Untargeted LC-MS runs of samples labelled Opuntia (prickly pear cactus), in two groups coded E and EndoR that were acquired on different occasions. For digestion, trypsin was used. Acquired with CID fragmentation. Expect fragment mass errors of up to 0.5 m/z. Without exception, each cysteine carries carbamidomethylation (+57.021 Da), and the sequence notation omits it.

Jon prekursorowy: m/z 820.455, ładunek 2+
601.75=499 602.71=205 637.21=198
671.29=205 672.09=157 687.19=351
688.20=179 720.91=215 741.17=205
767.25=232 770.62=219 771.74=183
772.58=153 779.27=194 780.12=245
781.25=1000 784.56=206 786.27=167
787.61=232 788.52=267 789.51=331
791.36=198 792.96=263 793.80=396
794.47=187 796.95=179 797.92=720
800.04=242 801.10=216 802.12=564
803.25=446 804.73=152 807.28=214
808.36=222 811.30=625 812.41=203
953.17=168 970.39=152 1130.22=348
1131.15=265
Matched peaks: 811.30 = parent-18^2, 687.19 = y7, 1130.22 = y12, 1131.15 = y12 M+1, 688.20 = y7 M+1, 953.17 = b10
Sequences that fit:
- LLAVLGGNTNPSAGDLK 35%